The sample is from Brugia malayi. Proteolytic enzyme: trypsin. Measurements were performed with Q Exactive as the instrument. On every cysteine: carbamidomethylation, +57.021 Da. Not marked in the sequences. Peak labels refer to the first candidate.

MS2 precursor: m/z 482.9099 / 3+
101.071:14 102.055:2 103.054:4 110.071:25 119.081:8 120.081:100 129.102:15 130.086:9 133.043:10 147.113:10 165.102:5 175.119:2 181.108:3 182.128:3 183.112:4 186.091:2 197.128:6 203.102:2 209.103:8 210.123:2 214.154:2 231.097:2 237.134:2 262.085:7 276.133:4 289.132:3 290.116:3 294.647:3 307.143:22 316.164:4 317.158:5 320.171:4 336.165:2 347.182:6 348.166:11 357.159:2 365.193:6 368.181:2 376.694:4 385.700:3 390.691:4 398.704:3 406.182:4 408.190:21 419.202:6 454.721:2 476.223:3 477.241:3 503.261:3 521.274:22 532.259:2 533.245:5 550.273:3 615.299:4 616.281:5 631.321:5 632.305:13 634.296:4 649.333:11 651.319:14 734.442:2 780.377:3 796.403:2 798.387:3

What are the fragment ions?
y1+ +K 147.113
y2+ +C 307.143
y3+ +T 408.190
y4+ +L 521.274
y5+ +Q 649.333
y6+ +F 796.403
y6++ 398.704
b3+ +QVH 365.193
b6+ +AGG 550.273
b7+ +T 651.319
b8+ +F 798.387
y1-H2O+ 129.102
y1-NH3+ 130.086
y2-H2O+ 289.132
y2-NH3+ 290.116
y4-H2O+ 503.261
y5-H2O+ 631.321
y5-NH3+ 632.305
y5-H2O++ 316.164
b2-H2O+ 210.123
b3-H2O+ 347.182
b3-NH3+ 348.166
b4-NH3+ 419.202
b5-NH3+ 476.223
b6-H2O+ 532.259
b6-NH3+ 533.245
b7-NH3+ 634.296
b7-H2O++ 317.158
b8-H2O+ 780.377
b8-H2O++ 390.691
b9-H2O++ 454.721
a1+ 101.071
int(HA-CO) 181.108
int(HA) 209.103
int(VH) 237.134
int(TC) 262.085
int(FQ) 276.133
H immonium 110.071
F immonium 120.081
C(cam) immonium 133.043

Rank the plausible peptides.
QVHAGGTFQLTCK (99%)

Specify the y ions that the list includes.
y1, y2, y3, y4, y5 and y6.

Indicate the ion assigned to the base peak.
The peak at m/z 120.081 is assigned to F immonium, which represents the immonium ion of phenylalanine.